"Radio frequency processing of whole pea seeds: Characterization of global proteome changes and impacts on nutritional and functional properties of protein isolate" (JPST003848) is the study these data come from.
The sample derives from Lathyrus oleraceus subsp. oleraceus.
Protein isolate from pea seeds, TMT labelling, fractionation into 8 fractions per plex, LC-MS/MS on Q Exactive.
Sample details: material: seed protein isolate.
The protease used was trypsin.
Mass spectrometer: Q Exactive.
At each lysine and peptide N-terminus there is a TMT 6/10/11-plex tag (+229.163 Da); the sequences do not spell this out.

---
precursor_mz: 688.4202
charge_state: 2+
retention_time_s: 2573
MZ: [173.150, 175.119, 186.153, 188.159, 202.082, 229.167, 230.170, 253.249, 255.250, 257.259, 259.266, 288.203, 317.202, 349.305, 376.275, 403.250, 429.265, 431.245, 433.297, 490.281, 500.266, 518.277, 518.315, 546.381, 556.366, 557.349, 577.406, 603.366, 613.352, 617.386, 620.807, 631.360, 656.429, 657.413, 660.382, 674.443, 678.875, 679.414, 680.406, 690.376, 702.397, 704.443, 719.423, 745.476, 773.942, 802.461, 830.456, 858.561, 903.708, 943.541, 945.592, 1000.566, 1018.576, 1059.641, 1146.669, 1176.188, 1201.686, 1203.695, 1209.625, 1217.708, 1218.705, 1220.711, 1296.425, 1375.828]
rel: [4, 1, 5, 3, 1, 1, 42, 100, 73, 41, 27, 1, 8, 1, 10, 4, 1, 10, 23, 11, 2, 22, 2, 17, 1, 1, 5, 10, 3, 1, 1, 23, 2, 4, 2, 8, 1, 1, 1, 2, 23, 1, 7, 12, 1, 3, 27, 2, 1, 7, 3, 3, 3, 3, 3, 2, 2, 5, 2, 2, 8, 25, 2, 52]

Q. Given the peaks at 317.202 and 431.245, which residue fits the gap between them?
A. Here the gap is 114.043, a match for asparagine (N) with its residue mass of 114.043.

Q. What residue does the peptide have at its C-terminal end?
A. That is lysine (K).

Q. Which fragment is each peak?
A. y1 at 376.275 | y2 at 433.297 | y3 at 546.381 | y4 at 674.443 | y5 at 745.476 | y6 at 858.561 | y7 at 945.592 | y8 at 1059.641 | b1 at 317.202 | b2 at 431.245 | b3 at 518.277 | b4 at 631.360 | b5 at 702.397 | b6 at 830.456 | b7 at 943.541 | b8 at 1000.566 | y4-H2O at 656.429 | y4-NH3 at 657.413 | b3-H2O at 500.266 | b4-H2O at 613.352 | a2 at 403.250 | a3 at 490.281 | a4 at 603.366 | a6 at 802.461 | p-H2O++ at 679.414 | p at 1375.828 | cleaved tag at 230.170

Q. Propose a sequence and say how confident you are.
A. SNSLAQLGK [very high, 99%]

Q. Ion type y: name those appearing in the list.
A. y1, y2, y3, y4, y5, y6, y7 and y8.

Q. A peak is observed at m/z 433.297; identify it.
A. Assignment for m/z 433.297: y2, i.e. the last 2 residues (GK), charge 1+.

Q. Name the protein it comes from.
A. Fructose-bisphosphate aldolase 1, chloroplastic (Q01516, Pisum sativum), residues 327 to 335 (other genes whose proteins hold it: 3).

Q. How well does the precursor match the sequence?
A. m/z calculated: 688.4191. Resulting error: +1.6 ppm.